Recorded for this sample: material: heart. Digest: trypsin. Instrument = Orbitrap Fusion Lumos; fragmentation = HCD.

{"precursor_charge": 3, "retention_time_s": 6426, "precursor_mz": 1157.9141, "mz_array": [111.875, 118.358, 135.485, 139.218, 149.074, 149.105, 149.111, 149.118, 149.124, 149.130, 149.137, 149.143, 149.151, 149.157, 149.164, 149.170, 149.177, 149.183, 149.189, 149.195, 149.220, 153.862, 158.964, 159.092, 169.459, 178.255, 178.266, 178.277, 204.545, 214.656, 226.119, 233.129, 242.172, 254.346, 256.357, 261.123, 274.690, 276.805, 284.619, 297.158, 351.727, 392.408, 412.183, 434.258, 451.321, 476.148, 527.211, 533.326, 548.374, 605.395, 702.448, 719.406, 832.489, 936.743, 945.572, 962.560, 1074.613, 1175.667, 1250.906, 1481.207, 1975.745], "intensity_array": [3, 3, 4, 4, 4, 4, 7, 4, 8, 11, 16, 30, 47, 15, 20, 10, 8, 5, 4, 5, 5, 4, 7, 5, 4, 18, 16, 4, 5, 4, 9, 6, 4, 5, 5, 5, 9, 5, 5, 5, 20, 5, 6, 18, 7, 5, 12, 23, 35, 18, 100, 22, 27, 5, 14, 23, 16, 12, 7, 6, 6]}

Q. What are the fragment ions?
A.
451.321 y1 +K(tmtpro)
548.374 y2 +P
274.690 y2²⁺
605.395 y3 +G
702.448 y4 +P
351.727 y4²⁺
962.560 y6 +PY
434.258 b1 +(tmtpro)-E
533.326 b2 +V
719.406 b3 +W
832.489 b4 +L
945.572 b5 +L
1074.613 b6 +E
1175.667 b7 +T
226.119 PQ internal
233.129 PY-CO internal
261.123 PY internal
297.158 PQA internal
412.183 PQAD internal
476.148 C(cam)EGE internal
527.211 PQADD internal
159.092 immonium W

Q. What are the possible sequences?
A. (tmtpro)-EVWLLETPQADDFWC(cam)EGEPYPGPK(tmtpro)
Reliability: 99%